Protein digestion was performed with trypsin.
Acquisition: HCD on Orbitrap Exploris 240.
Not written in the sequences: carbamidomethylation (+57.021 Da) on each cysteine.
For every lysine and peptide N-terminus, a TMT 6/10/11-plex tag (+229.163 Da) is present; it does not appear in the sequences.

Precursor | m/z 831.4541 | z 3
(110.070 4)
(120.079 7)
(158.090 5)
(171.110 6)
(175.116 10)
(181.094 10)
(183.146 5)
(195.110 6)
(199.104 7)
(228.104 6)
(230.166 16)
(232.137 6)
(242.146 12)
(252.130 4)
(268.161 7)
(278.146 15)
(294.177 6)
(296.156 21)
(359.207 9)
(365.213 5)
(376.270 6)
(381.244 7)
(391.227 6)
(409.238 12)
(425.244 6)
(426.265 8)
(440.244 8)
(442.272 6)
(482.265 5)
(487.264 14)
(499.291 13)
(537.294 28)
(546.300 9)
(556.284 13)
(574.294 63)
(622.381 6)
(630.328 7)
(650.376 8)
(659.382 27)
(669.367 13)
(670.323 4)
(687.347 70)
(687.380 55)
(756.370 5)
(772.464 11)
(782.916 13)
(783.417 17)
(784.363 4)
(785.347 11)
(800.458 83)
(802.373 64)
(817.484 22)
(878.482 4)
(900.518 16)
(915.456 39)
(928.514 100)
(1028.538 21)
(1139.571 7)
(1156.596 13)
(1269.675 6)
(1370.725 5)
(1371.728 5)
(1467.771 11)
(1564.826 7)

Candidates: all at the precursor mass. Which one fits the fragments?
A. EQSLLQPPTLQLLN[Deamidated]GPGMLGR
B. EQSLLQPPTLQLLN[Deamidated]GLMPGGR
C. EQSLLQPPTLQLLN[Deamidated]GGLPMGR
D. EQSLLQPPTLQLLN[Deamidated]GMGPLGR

D

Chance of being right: 99%
Peaks accounted for:
  175.116 y1+
  232.137 y2+
  442.272 y4+
  499.291 y5+
  630.328 y6+
  687.347 y7+
  802.373 y8+
  915.456 y9+
  1028.538 y10+
  1156.596 y11+
  1269.675 y12+
  1370.725 y13+
  1467.771 y14+
  1564.826 y15+
  782.916 y15++
  359.207 b1+
  487.264 b2+
  574.294 b3+
  687.380 b4+
  800.458 b5+
  928.514 b6+
  158.090 y1-NH3+
  425.244 y4-NH3+
  482.265 y5-NH3+
  670.323 y7-NH3+
  785.347 y8-NH3+
  1139.571 y11-NH3+
  556.284 b3-H2O+
  669.367 b4-H2O+
  546.300 a3+
  659.382 a4+
  772.464 a5+
  900.518 a6+
  171.110 internal LG
  181.094 internal PT-H2O
  195.110 internal PP
  199.104 internal PT
  242.146 internal LQ
  268.161 internal GPL
  278.146 internal PPT-H2O
  296.156 internal PPT
  409.238 internal PPTL
  440.244 internal PTLQ
  537.294 internal PPTLQ
  650.376 internal PPTLQL
  230.166 intact tag
  783.417 y15++ iso1
  1371.728 y13+ iso1